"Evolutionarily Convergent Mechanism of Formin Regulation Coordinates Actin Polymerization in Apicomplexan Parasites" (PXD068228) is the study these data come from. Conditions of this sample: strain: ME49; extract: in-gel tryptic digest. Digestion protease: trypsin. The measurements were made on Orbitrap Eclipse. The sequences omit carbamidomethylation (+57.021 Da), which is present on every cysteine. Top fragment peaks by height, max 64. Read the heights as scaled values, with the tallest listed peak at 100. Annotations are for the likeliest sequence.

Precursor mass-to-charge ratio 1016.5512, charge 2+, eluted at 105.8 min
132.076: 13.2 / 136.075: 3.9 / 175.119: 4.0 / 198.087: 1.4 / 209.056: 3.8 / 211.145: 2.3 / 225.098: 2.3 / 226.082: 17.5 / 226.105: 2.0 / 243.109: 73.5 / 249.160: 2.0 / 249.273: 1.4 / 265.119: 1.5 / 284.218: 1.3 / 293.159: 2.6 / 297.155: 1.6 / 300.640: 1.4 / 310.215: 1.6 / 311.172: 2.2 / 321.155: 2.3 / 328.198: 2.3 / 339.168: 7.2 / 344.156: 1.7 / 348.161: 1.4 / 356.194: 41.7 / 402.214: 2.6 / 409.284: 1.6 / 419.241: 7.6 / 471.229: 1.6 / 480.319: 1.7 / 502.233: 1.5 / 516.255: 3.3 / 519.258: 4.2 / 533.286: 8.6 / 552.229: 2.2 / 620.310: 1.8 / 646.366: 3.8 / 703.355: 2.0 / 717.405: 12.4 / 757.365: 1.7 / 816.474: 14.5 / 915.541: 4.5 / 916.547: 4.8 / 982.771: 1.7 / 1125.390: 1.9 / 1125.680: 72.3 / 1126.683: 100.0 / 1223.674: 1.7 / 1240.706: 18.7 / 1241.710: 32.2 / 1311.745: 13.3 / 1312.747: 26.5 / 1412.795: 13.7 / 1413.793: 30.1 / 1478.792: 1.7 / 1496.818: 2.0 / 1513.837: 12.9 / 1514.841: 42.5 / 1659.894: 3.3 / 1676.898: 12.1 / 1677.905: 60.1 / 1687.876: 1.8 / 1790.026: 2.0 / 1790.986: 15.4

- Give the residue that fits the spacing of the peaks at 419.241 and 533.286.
  Delta = 114.045; match: asparagine (N) (residue mass 114.043).

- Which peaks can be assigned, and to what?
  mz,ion
175.119,y1
419.241,y3
533.286,y4
646.366,y5
717.405,y6
816.474,y7
915.541,y8
1125.680,y10
1240.706,y11
1311.745,y12
1412.795,y13
1513.837,y14
1676.898,y15
243.109,b2
356.194,b3
519.258,b4
620.310,b5
402.214,y3-NH3
516.255,y4-NH3
1223.674,y11-NH3
1496.818,y14-NH3
225.098,b2-H2O
226.082,b2-NH3
339.168,b3-NH3
502.233,b4-NH3
328.198,a3
211.145,int. PL
265.119,int. YT
310.215,int. PLV
409.284,int. PLVV
480.319,int. PLVVA
136.075,imm. Y
916.547,y8 isotope
1126.683,y10 isotope

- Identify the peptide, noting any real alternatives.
  NQIYTTADPLVVAINPFR
Probability: 99%
Alternatives: n/a

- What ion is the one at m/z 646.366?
  What appears at m/z 646.366 is y5, namely the last 5 residues (INPFR), charge 1+.